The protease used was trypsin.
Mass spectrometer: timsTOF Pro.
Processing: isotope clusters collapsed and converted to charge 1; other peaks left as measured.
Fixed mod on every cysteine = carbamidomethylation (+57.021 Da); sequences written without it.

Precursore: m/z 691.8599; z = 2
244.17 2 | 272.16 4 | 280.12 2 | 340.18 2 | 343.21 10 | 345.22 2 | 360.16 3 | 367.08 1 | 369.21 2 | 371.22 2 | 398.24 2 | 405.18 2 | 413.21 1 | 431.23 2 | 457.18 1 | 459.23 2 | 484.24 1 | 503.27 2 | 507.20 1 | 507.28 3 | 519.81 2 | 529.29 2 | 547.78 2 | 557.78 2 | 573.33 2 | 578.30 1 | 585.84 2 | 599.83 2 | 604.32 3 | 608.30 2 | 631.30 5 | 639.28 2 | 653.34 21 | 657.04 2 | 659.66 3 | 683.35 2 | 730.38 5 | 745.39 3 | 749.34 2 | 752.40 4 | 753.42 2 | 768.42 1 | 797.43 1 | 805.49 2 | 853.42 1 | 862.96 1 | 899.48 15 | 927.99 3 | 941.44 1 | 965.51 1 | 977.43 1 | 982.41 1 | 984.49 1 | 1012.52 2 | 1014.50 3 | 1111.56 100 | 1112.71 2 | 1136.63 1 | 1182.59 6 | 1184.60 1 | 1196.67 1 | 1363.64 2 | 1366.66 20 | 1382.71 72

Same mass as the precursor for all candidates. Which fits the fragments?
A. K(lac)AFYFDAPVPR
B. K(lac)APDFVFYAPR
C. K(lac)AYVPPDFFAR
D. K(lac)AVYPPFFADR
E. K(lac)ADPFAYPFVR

Final answer: B, K(lac)APDFVFYAPR.

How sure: 90%
Peak labels: 343.21 is y3; 653.34 is y5; 752.40 is y6; 899.48 is y7; 1014.50 is y8; 1182.59 is y10; 272.16 is b2; 369.21 is b3; 484.24 is b4; 631.30 is b5; 730.38 is b6; 1111.56 is b9; 547.78 is y9-NH3++; 244.17 is a2; 683.35 is parent-NH3++; 1382.71 is parent; 459.23 is PDFV internal